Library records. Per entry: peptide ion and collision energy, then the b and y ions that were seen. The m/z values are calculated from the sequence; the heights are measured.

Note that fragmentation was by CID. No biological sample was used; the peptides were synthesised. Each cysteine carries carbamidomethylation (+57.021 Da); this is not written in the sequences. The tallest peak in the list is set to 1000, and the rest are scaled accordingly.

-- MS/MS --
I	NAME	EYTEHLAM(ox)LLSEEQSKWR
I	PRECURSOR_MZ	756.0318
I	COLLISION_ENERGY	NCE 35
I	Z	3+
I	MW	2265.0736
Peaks
245.150, 33 y3(2+)
288.666, 39 y4(2+)
293.113, 40 b2
361.198, 192 y2
387.177, 25 b6(2+)
394.161, 23 b3
417.217, 96 y6(2+)
489.293, 77 y3
496.213, 129 b8(2+)
523.203, 53 b4
525.254, 200 y8(2+)
576.325, 198 y4
581.796, 395 y9(2+)
609.297, 218 b10(2+)
638.338, 333 y10(2+)
660.262, 150 b5
704.384, 402 y5
711.856, 680 y11(2+)
747.375, 1000 y12(2+)
773.346, 167 b6
781.856, 141 b13(2+)
803.917, 345 y13(2+)
833.426, 201 y6
844.384, 125 b7
872.446, 551 y14(2+)
936.967, 255 y15(2+)
962.469, 220 y7
991.419, 135 b8
1046.488, 145 b17(2+)
1049.501, 601 y8
1069.023, 148 y17(2+)
1104.503, 133 b9
1162.585, 44 y9
1217.587, 203 b10
1304.619, 10 b11
1422.705, 11 y11
1433.662, 4 b12
1562.704, 37 b13
1690.763, 16 b14
1743.885, 5 y14

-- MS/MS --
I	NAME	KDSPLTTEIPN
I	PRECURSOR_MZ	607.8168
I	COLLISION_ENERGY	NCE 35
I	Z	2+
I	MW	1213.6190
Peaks
230.114, 485 y2
244.129, 9 b2
271.153, 1 b5(2+)
331.161, 20 b3
343.198, 52 y3
372.200, 27 b7(2+)
428.214, 6 b4
472.240, 25 y4
493.264, 19 b9(2+)
541.298, 230 b5
541.790, 230 b10(2+)
573.288, 90 y5
642.346, 128 b6
674.336, 54 y6
743.393, 44 b7
787.420, 14 y7
872.436, 77 b8
884.472, 42 y8
971.504, 13 y9
985.520, 1000 b9
1082.573, 5 b10
1086.531, 100 y10

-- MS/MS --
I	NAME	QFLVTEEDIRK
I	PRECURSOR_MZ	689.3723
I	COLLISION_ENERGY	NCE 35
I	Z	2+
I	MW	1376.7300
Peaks
276.134, 106 b2
303.214, 56 y2
389.218, 262 b3
395.209, 7 y6(2+)
416.298, 471 y3
445.733, 54 y7(2+)
488.287, 87 b4
495.267, 79 y8(2+)
531.325, 145 y4
551.809, 223 y9(2+)
589.334, 25 b5
625.343, 89 y10(2+)
660.367, 262 y5
718.377, 30 b6
789.410, 248 y6
847.420, 26 b7
890.458, 1000 y7
962.447, 141 b8
989.526, 426 y8
1075.531, 18 b9
1102.610, 312 y9
1231.632, 52 b10
1249.679, 32 y10

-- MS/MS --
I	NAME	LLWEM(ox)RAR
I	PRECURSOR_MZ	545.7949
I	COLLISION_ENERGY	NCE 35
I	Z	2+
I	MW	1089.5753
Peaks
175.119, 724 y1
227.175, 263 b2
246.156, 157 y2
275.150, 470 y4(2+)
402.257, 103 y3
413.255, 269 b3
423.221, 42 b6(2+)
432.711, 552 y6(2+)
489.253, 324 y7(2+)
542.297, 19 b4
549.293, 29 y4
678.335, 232 y5
845.434, 99 b6
864.414, 147 y6
916.471, 1000 b7
977.499, 5 y7

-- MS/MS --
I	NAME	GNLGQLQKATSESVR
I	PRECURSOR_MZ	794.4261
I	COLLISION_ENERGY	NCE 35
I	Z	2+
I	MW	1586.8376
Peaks
274.187, 10 y2
285.156, 28 b3
342.177, 39 b4
361.219, 246 y3
375.193, 10 y7(2+)
439.241, 12 y8(2+)
455.759, 31 b9(2+)
470.236, 46 b5
490.262, 81 y4
503.270, 26 y9(2+)
506.283, 19 b10(2+)
559.812, 68 y10(2+)
577.294, 231 y5
583.320, 109 b6
614.320, 18 b12(2+)
623.841, 43 y11(2+)
652.352, 393 y12(2+)
678.342, 552 y6
707.370, 44 b14(2+)
708.894, 556 y13(2+)
711.378, 97 b7
749.379, 1000 y7
839.473, 35 b8
877.474, 755 y8
910.510, 146 b9
1005.532, 698 y9
1011.558, 55 b10
1098.590, 22 b11
1118.616, 445 y10
1227.633, 147 b12
1246.675, 67 y11
1303.696, 134 y12
1314.665, 10 b13
1413.733, 53 b14
1416.781, 12 y13

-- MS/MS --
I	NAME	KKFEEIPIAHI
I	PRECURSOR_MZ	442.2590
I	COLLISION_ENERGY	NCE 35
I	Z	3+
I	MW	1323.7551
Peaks
129.102, 6 b2(2+)
132.102, 9 y1
170.603, 1 y3(2+)
227.145, 4 y4(2+)
257.197, 4 b2
267.158, 18 b4(2+)
269.161, 24 y2
275.671, 851 y5(2+)
332.213, 40 y6(2+)
340.198, 52 y3
388.221, 540 b6(2+)
404.266, 37 b3
453.282, 54 y4
461.256, 1 y8(2+)
493.289, 12 b8(2+)
528.808, 9 b9(2+)
533.308, 30 b4
550.335, 1000 y5
597.338, 111 b10(2+)
598.837, 47 y10(2+)
662.351, 53 b5
663.419, 33 y6
775.435, 233 b6
792.461, 2 y7
921.504, 1 y8
1056.609, 1 b9
1068.572, 1 y9

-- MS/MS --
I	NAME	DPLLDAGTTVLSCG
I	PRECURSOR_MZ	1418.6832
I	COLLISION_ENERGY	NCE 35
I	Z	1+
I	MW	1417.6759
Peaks
436.186, 13 y4
439.255, 78 b4
535.254, 13 y5
554.282, 41 b5
625.319, 54 b6
636.302, 15 y6
682.341, 65 b7
737.350, 45 y7
783.388, 145 b8
794.371, 73 y8
865.408, 83 y9
884.436, 187 b9
980.435, 61 y10
983.504, 601 b10
1093.519, 80 y11
1096.589, 1000 b11
1183.620, 510 b12
1206.604, 33 y12
1303.656, 43 y13
1343.651, 381 b13

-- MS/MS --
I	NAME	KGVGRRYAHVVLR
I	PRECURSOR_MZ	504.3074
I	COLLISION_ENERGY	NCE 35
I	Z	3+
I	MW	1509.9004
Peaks
175.119, 104 y1
186.124, 6 b2
194.139, 4 y3(2+)
243.674, 2 y4(2+)
285.192, 14 b3
288.203, 39 y2
312.203, 28 y5(2+)
327.712, 44 b6(2+)
342.214, 20 b4
387.271, 80 y3
409.243, 33 b7(2+)
429.253, 23 y7(2+)
444.762, 87 b8(2+)
486.340, 427 y4
498.315, 1000 b5
513.291, 48 b9(2+)
612.360, 146 b11(2+)
613.865, 23 y10(2+)
623.399, 60 y5
654.416, 36 b6
663.399, 37 y11(2+)
668.902, 312 b12(2+)
691.910, 263 y12(2+)
694.436, 32 y6
817.479, 5 b7
857.499, 41 y7
888.516, 5 b8
1013.600, 1 y8
1124.644, 1 b10

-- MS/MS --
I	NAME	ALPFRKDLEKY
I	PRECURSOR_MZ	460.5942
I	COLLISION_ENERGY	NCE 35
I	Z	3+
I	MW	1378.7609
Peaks
182.081, 7 y1
185.128, 45 b2
220.113, 1 y3(2+)
276.655, 1 y4(2+)
282.181, 1 b3
293.179, 1 b5(2+)
310.176, 4 y2
334.169, 1 y5(2+)
357.227, 1 b6(2+)
414.740, 11 b7(2+)
439.219, 2 y3
471.282, 1 b8(2+)
476.267, 1 y7(2+)
535.803, 1 b9(2+)
549.801, 12 y8(2+)
552.303, 8 y4
585.351, 1 b5
598.327, 1000 y9(2+)
654.869, 2 y10(2+)
667.330, 4 y5
713.446, 1 b6
795.425, 1 y6
951.526, 1 y7
1070.599, 1 b9

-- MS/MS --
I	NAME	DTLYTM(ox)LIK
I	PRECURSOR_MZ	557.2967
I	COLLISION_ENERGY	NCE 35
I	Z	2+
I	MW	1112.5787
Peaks
217.082, 155 b2
260.197, 73 y2
311.186, 7 y5(2+)
330.166, 156 b3
373.281, 42 y3
392.717, 14 y6(2+)
449.259, 243 y7(2+)
493.229, 191 b4
499.783, 47 y8(2+)
520.316, 104 y4
594.277, 42 b5
621.364, 558 y5
741.312, 23 b6
784.427, 1000 y6
854.396, 93 b7
897.511, 462 y7
967.480, 329 b8
998.559, 1 y8